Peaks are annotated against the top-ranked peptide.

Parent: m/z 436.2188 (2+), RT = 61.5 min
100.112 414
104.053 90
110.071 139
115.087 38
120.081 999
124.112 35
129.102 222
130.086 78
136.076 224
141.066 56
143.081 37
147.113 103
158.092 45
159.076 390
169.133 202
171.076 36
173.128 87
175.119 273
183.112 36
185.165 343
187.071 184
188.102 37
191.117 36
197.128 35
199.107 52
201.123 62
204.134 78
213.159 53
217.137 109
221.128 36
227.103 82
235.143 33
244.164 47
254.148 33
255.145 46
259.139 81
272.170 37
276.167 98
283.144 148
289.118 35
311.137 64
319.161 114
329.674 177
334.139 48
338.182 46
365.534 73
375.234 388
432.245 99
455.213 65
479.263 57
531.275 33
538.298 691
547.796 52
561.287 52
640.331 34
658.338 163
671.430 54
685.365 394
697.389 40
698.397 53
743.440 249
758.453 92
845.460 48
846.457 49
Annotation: 120.081 immonium F; 136.076 immonium Y; 158.092 y1-17; 159.076 a2; 173.128 int(VT-28); 175.119 y1; 183.112 int(VT-18); 187.071 b2; 201.123 int(VT); 259.139 y2-17; 276.167 y2; 283.144 int(FY-28); 311.137 int(FY); 334.139 b3; 375.234 y3; 538.298 y4; 685.365 y5
Putative peptide: DAFYVTR
Conf.: confident
Close rivals: none in contention
Chemical formula: C40H58N10O12 | Theoretical neutral mass: 870.4236 Da | Precursor error: -0.6 ppm | From protein: Protein FAM234B (Fam234b, Q8BYI8) | Protein positions: 558-564 | Observed mass: 870.423 Da

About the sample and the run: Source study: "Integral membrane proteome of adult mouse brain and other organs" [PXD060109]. The sample material stems from Mus musculus. Recorded for this sample: genotype: wild type; material: forebrain; extract: integral membrane fraction (carbonate-extracted); time: adult. Proteolysis was carried out with trypsin.